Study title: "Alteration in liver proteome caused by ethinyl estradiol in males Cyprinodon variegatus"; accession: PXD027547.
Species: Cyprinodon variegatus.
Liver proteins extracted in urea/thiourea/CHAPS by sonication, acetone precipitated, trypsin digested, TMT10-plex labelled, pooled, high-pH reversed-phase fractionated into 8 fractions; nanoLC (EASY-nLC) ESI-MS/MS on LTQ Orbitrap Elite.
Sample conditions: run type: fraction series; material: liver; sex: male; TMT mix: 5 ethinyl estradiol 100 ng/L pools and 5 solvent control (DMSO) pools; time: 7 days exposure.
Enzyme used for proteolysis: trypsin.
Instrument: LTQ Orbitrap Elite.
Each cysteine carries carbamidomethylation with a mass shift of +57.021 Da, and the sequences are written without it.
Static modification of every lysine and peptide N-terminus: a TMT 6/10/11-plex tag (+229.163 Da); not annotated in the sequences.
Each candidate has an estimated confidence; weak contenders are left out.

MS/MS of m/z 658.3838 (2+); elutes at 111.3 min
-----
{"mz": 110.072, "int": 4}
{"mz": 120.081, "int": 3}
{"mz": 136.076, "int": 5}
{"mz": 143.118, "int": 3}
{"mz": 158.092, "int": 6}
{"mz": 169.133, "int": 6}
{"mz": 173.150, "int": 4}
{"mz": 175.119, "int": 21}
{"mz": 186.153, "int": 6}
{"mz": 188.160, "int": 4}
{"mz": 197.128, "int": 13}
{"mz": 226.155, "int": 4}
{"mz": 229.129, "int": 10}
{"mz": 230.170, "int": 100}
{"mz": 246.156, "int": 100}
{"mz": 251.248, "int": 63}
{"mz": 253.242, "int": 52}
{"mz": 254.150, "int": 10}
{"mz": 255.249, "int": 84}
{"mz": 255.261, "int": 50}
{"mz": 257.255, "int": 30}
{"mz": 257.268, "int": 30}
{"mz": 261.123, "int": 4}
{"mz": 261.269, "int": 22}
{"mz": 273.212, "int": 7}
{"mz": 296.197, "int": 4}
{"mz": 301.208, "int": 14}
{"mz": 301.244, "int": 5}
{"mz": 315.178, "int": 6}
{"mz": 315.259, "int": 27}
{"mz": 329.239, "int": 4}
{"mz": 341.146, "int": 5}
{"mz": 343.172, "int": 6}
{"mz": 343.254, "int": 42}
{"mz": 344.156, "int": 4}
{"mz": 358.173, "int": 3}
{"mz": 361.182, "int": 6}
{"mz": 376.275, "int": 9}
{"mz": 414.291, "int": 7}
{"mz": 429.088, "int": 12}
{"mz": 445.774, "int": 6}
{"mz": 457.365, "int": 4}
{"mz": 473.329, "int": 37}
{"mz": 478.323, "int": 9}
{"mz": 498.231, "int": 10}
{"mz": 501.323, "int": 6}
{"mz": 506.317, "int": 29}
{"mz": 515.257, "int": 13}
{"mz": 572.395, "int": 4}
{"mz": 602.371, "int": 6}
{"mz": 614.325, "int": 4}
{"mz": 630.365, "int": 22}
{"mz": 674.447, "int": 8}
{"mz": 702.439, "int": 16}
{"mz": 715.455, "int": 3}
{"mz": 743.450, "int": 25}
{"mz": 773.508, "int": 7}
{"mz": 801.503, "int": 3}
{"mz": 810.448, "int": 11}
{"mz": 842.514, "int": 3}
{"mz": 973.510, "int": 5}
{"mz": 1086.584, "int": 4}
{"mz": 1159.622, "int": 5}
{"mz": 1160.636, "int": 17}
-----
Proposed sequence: LYPVVPGN[Deamidated]AR
Assignment confidence: 0.99
Chemical formula: C58[13C]4H99N14[15N]O16
Theoretical neutral mass: 1314.7499 Da
Explained intensity: 44%
Backbone bonds with an ion: 7 of 9
Observed mass: 1314.753 Da
What each peak is: 175.119 y1 +R, 246.156 y2 +A, 361.182 y3 +N[Deamidated], 515.257 y5 +PG, 614.325 y6 +V, 810.448 y8 +PV, 973.510 y9 +Y, 343.254 b1 +L, 506.317 b2 +Y, 702.439 b4 +PV, 801.503 b5 +V, 158.092 y1-17, 229.129 y2-17, 343.172 y3-18, 344.156 y3-17, 498.231 y5-17, 315.259 a1, 478.323 a2, 674.447 a4, 773.508 a5, 254.150 internal-VPG, 296.197 internal-PVV, 341.146 internal-PGN[Deamidated]A, 136.076 imm(Y), 230.170 cleaved tag